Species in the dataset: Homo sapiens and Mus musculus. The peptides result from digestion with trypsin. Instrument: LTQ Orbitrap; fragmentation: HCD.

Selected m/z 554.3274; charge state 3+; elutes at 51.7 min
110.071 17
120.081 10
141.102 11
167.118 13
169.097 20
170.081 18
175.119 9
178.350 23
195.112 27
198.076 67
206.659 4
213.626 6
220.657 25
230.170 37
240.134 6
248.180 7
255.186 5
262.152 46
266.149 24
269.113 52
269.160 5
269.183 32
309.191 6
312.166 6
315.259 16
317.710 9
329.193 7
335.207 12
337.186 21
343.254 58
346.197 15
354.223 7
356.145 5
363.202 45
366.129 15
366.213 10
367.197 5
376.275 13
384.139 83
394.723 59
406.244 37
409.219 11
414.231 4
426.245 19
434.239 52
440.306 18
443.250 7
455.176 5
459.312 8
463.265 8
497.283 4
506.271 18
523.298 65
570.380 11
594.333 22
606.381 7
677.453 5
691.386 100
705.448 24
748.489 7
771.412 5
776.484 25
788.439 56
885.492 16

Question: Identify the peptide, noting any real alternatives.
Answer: [TMT6plex]-LPPPAAPPPAPPPGR
Estimated confidence: 0.99

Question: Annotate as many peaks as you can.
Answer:
ion	m/z
y7	691.386
y5	523.298
y8 2+	394.723
b1	343.254
y8	788.439
int PPPAA	434.239
y5 2+	262.152
int PPPA	363.202
tag ion	230.170
int PP	195.112
b6	776.484
int PPA	266.149
b5	705.448
y6	594.333
int PPAA	337.186
int PA	169.097
y4	426.245
y5-NH3	506.271
b2	440.306
y9	885.492
a1	315.259
y7 2+	346.197
int PP-CO	167.118
int PA-CO	141.102
y4-NH3	409.219
y1	175.119
a6	748.489
y3	329.193
y9 2+	443.250
int PAA	240.134
y3-NH3	312.166
y4 2+	213.626
y8-NH3	771.412
a5	677.453

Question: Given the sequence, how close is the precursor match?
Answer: The calculated m/z equals 554.3294; accordingly, the error equals -3.6 ppm.